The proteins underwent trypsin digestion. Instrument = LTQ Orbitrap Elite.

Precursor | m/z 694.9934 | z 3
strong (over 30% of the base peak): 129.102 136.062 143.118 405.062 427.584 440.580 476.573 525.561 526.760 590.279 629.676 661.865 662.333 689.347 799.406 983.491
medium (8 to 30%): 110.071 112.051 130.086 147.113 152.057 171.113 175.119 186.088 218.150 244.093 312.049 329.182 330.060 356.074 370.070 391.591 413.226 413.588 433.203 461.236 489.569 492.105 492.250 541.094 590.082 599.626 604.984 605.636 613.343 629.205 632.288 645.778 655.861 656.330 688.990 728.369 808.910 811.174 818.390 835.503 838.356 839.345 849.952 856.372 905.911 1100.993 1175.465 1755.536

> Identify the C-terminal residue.
R, that is, arginine.

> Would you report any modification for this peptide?
Yes - phosphorylation on S4 and phosphorylation on S9.

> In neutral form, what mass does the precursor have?
Taking the proton mass 1.00728 off the m/z and then multiplying by 3 gives 2081.958 Da.

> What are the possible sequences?
GLES(ph)PLKKS(ph)PSADSIHTR 99%

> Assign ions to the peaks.
110.071 [imm. H], 143.118 [a2], 171.113 [b2], 175.119 [y1], 413.226 [y3], 492.250 [y9++], 526.760 [y10-H3PO4++], 613.343 [y5], 662.333 [precursor-H3PO4+++], 688.990 [precursor-H2O+++], 728.369 [y6], 799.406 [y7], 808.910 [y14++], 835.503 [b8-H3PO4], 983.491 [y9]